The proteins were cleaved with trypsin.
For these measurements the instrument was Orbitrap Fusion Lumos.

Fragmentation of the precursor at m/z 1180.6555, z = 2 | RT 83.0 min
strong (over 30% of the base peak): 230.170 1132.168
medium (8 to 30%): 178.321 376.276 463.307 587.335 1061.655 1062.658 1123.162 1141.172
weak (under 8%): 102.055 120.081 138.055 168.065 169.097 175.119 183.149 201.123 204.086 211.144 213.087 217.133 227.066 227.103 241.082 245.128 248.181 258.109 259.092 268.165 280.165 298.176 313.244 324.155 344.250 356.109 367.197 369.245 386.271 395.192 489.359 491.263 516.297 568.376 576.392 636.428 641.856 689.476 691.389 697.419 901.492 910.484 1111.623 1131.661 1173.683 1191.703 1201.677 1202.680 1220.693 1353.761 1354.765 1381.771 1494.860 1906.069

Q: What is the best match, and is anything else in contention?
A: [TMT6plex]-RLS[Phospho]EVIYEPFQLLSK[TMT6plex] (prob. 99%)

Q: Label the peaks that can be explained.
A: [(102.055, "Imm-E"), (120.081, "Imm-F"), (230.170, "whole tag"), (376.276, "y1"), (386.271, "b1"), (463.307, "y2"), (568.376, "b3-H3PO4"), (576.392, "y3"), (587.335, "y8-NH3++"), (689.476, "y4"), (697.419, "b4-H3PO4"), (1061.655, "y7"), (1062.658, "y7 M+1"), (1131.661, "prec-H3PO4++"), (1201.677, "b8-H3PO4"), (1353.761, "y9"), (1354.765, "y9 M+1")]

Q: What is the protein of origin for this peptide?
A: Testis-expressed protein 2 (Tex2, Q6ZPJ0), residues 292 to 306.

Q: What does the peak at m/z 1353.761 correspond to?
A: m/z: 1353.761 | Ion: y9 | Description: the last 9 residues (YEPFQLLSK), charge 1+

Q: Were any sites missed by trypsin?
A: The enzyme failed to cut after R1, giving a count of 1.